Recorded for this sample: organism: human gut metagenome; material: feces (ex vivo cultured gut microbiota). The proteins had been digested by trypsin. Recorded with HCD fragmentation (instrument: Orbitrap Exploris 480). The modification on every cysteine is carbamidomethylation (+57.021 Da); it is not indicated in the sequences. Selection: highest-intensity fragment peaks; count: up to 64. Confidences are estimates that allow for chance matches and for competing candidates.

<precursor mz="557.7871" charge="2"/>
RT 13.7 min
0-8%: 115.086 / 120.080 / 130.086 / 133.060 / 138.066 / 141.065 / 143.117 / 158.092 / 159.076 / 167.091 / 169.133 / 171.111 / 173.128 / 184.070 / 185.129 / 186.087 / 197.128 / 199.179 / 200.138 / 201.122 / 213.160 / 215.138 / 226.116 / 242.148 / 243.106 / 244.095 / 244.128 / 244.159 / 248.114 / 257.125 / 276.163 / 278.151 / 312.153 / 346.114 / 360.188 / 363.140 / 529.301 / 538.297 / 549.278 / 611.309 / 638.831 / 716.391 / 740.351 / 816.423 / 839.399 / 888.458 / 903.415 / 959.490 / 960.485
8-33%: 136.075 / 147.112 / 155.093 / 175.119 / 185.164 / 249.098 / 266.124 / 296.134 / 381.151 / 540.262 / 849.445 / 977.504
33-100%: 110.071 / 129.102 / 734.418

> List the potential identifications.
HQDPVYVTR
Confidence: firm, 99%
Alternatives: none found

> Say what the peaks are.
110.071 → imm(H)
734.418 → y6
849.445 → y7
977.504 → y8
266.124 → b2
175.119 → y1
136.075 → imm(Y)
249.098 → b2-NH3
381.151 → b3
363.140 → b3-H2O
158.092 → y1-NH3
960.485 → y8-NH3
248.114 → b2-H2O
197.128 → int PV
201.122 → int VT
538.297 → y4
173.128 → int VT-CO
839.399 → b7
169.133 → int PV-CO
276.163 → y2
312.153 → int DPV
959.490 → y8-H2O

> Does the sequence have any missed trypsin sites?
Missed cleavages: none.

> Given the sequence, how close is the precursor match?
Compared with the calculated m/z (557.7856), the error amounts to +2.6 ppm.